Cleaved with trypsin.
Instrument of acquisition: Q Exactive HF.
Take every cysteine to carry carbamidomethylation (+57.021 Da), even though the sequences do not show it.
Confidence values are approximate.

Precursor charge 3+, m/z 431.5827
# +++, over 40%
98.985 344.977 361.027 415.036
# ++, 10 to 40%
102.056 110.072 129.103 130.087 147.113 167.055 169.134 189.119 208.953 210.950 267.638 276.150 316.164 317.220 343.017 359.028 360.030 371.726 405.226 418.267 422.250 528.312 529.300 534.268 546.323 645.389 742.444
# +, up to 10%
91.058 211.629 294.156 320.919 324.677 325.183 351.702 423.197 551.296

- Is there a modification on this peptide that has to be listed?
  No, none to report.

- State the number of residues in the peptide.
  A total of 12 residues.

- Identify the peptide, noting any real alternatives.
  KGVHEPVQTGLK
Chance of being right: 99%

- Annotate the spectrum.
  147.11 → y1 +K
317.22 → y3 +GL
418.27 → y4 +T
546.32 → y5 +Q
645.39 → y6 +V
742.44 → y7 +P
371.73 → y7++
422.25 → b4
211.63 → b4++
551.30 → b5 +E
276.15 → b5++
324.68 → b6++ +P
129.10 → y1-H2O
130.09 → y1-NH3
528.31 → y5-H2O
529.30 → y5-NH3
405.23 → b4-NH3
534.27 → b5-NH3
267.64 → b5-NH3++
316.16 → b6-NH3++
294.16 → internal-GVH
423.20 → internal-GVHE
102.06 → immonium E
110.07 → immonium H

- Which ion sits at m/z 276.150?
  m/z 276.150 corresponds to b5++, i.e. the first 5 residues (KGVHE), charge 2+.

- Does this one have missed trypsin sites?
  1; cleavage was missed after K1.

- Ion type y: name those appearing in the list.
  y1, y3, y4, y5, y6 and y7.

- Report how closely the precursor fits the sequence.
  The expected m/z is 431.5822, making the error +1.1 ppm.